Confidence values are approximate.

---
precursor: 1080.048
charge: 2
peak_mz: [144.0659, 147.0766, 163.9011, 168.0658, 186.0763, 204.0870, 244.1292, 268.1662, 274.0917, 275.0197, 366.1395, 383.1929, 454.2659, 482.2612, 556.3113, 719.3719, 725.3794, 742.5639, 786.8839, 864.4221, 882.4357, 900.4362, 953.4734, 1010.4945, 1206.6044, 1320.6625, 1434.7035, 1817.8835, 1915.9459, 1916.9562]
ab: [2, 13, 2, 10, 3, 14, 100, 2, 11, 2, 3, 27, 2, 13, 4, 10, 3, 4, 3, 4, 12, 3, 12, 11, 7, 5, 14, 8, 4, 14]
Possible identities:
  KGEQIYYAGPVNNPGLDVPQ, probability 99%
Backbone bonds with an ion: 9 of 19; Organism: Mus musculus
Peak labels: 244.13 = y2 | 383.19 = int. PGLD | 1434.70 = b13 | 147.08 = y1 | 482.26 = int. PGLDV | 953.47 = b8 | 882.44 = b7 | 1010.49 = b9 | 719.37 = b6 | 1320.66 = b12 | 556.31 = b5 | 1915.95 = b18 | 864.42 = b7-H2O | 725.38 = y7 | 900.44 = b17-NH3++ | 268.17 = int. PGL

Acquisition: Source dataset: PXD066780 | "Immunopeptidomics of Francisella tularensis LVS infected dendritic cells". MHC-II (I-Ab) complexes were immunoprecipitated with Y-3P antibody, acid-eluted and cleaned by SCX and C18 solid-phase extraction. Bacterial pellets were lysed in SDC and digested with Lys-C/trypsin. Nano-LC C18 reversed phase with positive-mode HCD DDA on a Q Exactive. No enzymatic digestion preceded the measurement of these peptides. MS instrument: Q Exactive.